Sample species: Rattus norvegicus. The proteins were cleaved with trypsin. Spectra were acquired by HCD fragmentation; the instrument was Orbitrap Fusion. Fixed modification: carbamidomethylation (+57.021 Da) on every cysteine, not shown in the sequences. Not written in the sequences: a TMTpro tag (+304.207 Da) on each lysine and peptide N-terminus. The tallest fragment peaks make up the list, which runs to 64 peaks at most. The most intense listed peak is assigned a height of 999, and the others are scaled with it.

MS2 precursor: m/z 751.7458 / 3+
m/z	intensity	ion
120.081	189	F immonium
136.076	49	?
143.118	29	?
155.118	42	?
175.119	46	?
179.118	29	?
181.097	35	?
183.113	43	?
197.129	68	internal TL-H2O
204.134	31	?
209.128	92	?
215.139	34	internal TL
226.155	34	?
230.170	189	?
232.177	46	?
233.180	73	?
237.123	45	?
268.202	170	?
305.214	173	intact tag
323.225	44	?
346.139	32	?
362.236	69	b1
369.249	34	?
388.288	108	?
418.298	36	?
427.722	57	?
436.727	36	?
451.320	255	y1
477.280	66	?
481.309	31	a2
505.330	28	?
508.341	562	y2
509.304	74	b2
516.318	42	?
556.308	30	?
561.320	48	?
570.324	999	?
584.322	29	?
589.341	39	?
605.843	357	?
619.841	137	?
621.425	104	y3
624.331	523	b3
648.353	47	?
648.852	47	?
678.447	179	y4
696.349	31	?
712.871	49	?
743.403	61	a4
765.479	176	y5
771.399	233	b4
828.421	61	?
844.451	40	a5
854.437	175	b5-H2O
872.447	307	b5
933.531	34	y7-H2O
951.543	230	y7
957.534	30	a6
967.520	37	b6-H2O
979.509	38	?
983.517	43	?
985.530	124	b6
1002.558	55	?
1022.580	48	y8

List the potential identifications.
GFDFTLM[Oxidation]VAGESGLGK
Certainty: 90%

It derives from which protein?
Septin-1 (Septin1, Q5EB96), residues 23 to 38; it is shared, with other genes numbering 4.